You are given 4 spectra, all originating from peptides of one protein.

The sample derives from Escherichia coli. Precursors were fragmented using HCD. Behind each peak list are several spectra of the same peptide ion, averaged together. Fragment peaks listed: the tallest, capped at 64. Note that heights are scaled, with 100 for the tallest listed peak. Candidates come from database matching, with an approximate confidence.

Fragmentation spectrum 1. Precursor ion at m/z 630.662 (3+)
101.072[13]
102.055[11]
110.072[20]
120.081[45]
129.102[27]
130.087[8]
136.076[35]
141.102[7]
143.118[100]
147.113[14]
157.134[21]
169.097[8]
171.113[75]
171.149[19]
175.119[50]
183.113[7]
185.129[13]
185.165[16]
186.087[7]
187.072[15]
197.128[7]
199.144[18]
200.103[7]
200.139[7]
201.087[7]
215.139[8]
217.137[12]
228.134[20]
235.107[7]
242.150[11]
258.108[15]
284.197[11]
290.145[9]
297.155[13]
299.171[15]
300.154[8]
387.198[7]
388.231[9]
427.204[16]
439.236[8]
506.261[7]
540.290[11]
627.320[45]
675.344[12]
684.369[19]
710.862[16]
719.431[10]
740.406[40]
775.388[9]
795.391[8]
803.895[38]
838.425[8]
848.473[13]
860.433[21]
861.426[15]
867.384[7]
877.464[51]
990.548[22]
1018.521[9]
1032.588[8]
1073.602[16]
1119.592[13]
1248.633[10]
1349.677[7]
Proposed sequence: AVIGEATEELHLSLHDR (0.99)
Annotated peaks:
101.072[13] = none
102.055[11] = Imm-E
110.072[20] = Imm-H
120.081[45] = none
129.102[27] = none
130.087[8] = none
136.076[35] = none
141.102[7] = none
143.118[100] = a(2)
147.113[14] = none
157.134[21] = none
169.097[8] = none
171.113[75] = b(2)
171.149[19] = none
175.119[50] = y(1)
183.113[7] = none
185.129[13] = none
185.165[16] = none
186.087[7] = none
187.072[15] = internal-GE
197.128[7] = none
199.144[18] = none
200.103[7] = none
200.139[7] = none
201.087[7] = internal-EA
215.139[8] = none
217.137[12] = none
228.134[20] = none
235.107[7] = none
242.150[11] = none
258.108[15] = internal-GEA
284.197[11] = b(3)
290.145[9] = y(2)
297.155[13] = none
299.171[15] = none
300.154[8] = internal-IGE
387.198[7] = none
388.231[9] = none
427.204[16] = y(3)
439.236[8] = y(7)^2
506.261[7] = none
540.290[11] = y(4)
627.320[45] = y(5)
675.344[12] = y(11)^2
684.369[19] = none
710.862[16] = y(12)^2
719.431[10] = none
740.406[40] = y(6)
775.388[9] = y(13)^2
795.391[8] = none
803.895[38] = y(14)^2
838.425[8] = none
848.473[13] = none
860.433[21] = y(15)^2
861.426[15] = none
867.384[7] = none
877.464[51] = y(7)
990.548[22] = y(8)
1018.521[9] = none
1032.588[8] = none
1073.602[16] = none
1119.592[13] = y(9)
1248.633[10] = y(10)
1349.677[7] = y(11)

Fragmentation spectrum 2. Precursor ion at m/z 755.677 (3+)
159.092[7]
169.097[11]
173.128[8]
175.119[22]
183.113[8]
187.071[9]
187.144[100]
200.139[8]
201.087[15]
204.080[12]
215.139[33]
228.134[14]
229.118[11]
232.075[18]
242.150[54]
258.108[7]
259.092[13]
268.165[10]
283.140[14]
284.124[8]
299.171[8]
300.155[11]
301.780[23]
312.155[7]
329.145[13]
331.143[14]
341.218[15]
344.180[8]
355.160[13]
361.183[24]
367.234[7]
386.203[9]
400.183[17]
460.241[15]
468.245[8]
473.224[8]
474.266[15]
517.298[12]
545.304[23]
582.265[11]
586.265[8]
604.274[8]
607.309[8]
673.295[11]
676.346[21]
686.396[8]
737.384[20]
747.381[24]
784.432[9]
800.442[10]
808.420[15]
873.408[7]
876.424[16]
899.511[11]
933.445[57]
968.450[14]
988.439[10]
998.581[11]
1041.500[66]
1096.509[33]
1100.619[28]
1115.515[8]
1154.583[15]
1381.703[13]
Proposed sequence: C(+57.02)AVTTASLDSYYGEAMAIGER (0.99)
Annotated peaks:
159.092[7] = none
169.097[11] = none
173.128[8] = none
175.119[22] = y(1)
183.113[8] = none
187.071[9] = none
187.144[100] = none
200.139[8] = none
201.087[15] = none
204.080[12] = a(2)
215.139[33] = none
228.134[14] = none
229.118[11] = none
232.075[18] = b(2)
242.150[54] = internal-AIG
258.108[7] = internal-GEA
259.092[13] = none
268.165[10] = none
283.140[14] = none
284.124[8] = none
299.171[8] = none
300.155[11] = internal-IGE
301.780[23] = none
312.155[7] = none
329.145[13] = none
331.143[14] = b(3)
341.218[15] = none
344.180[8] = none
355.160[13] = none
361.183[24] = y(3)
367.234[7] = none
386.203[9] = none
400.183[17] = none
460.241[15] = none
468.245[8] = none
473.224[8] = none
474.266[15] = y(4)
517.298[12] = none
545.304[23] = y(5)
582.265[11] = none
586.265[8] = b(6)-H2O
604.274[8] = b(6)
607.309[8] = none
673.295[11] = b(7)-H2O
676.346[21] = y(6)
686.396[8] = none
737.384[20] = none
747.381[24] = y(7)
784.432[9] = none
800.442[10] = none
808.420[15] = none
873.408[7] = none
876.424[16] = y(8)
899.511[11] = none
933.445[57] = y(9)
968.450[14] = none
988.439[10] = b(10)-H2O
998.581[11] = none
1041.500[66] = none
1096.509[33] = y(10)
1100.619[28] = none
1115.515[8] = none
1154.583[15] = none
1381.703[13] = none

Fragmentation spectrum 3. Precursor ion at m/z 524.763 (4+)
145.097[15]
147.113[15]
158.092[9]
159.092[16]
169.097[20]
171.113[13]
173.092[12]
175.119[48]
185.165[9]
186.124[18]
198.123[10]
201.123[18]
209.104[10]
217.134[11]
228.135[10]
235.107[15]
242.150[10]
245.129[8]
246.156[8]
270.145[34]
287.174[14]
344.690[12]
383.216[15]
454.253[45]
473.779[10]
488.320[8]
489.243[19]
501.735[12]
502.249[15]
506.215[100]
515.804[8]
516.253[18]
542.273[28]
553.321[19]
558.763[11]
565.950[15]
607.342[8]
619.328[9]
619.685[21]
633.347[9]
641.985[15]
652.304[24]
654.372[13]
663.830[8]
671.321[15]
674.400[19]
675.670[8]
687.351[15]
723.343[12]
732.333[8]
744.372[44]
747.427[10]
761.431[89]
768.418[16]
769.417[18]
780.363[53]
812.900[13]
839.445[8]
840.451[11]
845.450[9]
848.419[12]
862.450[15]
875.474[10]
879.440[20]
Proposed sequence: ATDIAHNC(+57.02)GLQQVN(+0.98)RLER (0.99)
Annotated peaks:
145.097[15] = a(2)
147.113[15] = none
158.092[9] = y(1)-NH3
159.092[16] = none
169.097[20] = none
171.113[13] = none
173.092[12] = b(2)
175.119[48] = y(1)
185.165[9] = none
186.124[18] = none
198.123[10] = none
201.123[18] = none
209.104[10] = none
217.134[11] = none
228.135[10] = none
235.107[15] = none
242.150[10] = none
245.129[8] = none
246.156[8] = none
270.145[34] = none
287.174[14] = y(4)^2
344.690[12] = y(5)^2
383.216[15] = none
454.253[45] = none
473.779[10] = none
488.320[8] = none
489.243[19] = none
501.735[12] = none
502.249[15] = none
506.215[100] = none
515.804[8] = none
516.253[18] = none
542.273[28] = y(13)^3
553.321[19] = none
558.763[11] = none
565.950[15] = y(14)^3
607.342[8] = y(10)^2
619.328[9] = none
619.685[21] = none
633.347[9] = none
641.985[15] = y(16)^3
652.304[24] = none
654.372[13] = none
663.830[8] = none
671.321[15] = none
674.400[19] = none
675.670[8] = y(17)^3
687.351[15] = y(11)^2
723.343[12] = b(7)
732.333[8] = none
744.372[44] = y(12)^2
747.427[10] = none
761.431[89] = none
768.418[16] = none
769.417[18] = none
780.363[53] = none
812.900[13] = y(13)^2
839.445[8] = none
840.451[11] = none
845.450[9] = none
848.419[12] = y(14)^2
862.450[15] = none
875.474[10] = none
879.440[20] = none

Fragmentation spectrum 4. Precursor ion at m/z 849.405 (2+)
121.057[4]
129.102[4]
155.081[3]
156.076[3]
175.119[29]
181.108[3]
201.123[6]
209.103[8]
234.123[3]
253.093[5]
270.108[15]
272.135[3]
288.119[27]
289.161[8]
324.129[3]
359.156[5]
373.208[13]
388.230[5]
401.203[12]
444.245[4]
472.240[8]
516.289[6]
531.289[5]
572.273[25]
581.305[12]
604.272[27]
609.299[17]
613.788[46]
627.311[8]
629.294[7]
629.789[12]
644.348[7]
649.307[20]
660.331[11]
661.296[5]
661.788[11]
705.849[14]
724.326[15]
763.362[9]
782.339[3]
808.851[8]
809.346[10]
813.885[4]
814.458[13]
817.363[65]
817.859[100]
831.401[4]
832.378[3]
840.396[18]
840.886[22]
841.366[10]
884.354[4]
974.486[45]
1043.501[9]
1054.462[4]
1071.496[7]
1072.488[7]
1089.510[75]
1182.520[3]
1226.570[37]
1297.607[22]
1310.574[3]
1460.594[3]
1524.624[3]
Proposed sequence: ATDIAHN(+0.98)C(+57.02)GLQQVNR (0.99)
Annotated peaks:
121.057[4] = none
129.102[4] = none
155.081[3] = b(2)-H2O
156.076[3] = none
175.119[29] = y(1)
181.108[3] = internal-AH-CO
201.123[6] = none
209.103[8] = internal-AH
234.123[3] = none
253.093[5] = internal-HN(+0.98)
270.108[15] = b(3)-H2O
272.135[3] = y(2)-NH3
288.119[27] = b(3)
289.161[8] = y(2)
324.129[3] = internal-AHN(+0.98)
359.156[5] = none
373.208[13] = a(4)
388.230[5] = y(3)
401.203[12] = b(4)
444.245[4] = a(5)
472.240[8] = b(5)
516.289[6] = y(4)
531.289[5] = none
572.273[25] = none
581.305[12] = a(6)
604.272[27] = none
609.299[17] = b(6)
613.788[46] = y(10)^2
627.311[8] = none
629.294[7] = none
629.789[12] = none
644.348[7] = y(5)
649.307[20] = y(11)^2
660.331[11] = none
661.296[5] = none
661.788[11] = none
705.849[14] = y(12)^2
724.326[15] = b(7)
763.362[9] = y(13)^2
782.339[3] = none
808.851[8] = none
809.346[10] = none
813.885[4] = y(14)^2
814.458[13] = y(7)
817.363[65] = none
817.859[100] = none
831.401[4] = none
832.378[3] = none
840.396[18] = prec-H2O^2
840.886[22] = prec-NH3^2
841.366[10] = none
884.354[4] = b(8)
974.486[45] = y(8)
1043.501[9] = none
1054.462[4] = b(10)
1071.496[7] = none
1072.488[7] = y(9)-NH3
1089.510[75] = y(9)
1182.520[3] = b(11)
1226.570[37] = y(10)
1297.607[22] = y(11)
1310.574[3] = b(12)
1460.594[3] = none
1524.624[3] = none

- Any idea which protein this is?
  Phosphoribosylformylglycinamidine synthase (purL, P15254).

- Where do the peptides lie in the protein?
  ATDIAHNCGLQQVNR (91-105), ATDIAHNCGLQQVNRLER (91-108), AVIGEATEELHLSLHDR (575-591), CAVTTASLDSYYGEAMAIGER (680-700).

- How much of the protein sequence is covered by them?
  Coverage = 56/1295 residues = 4%.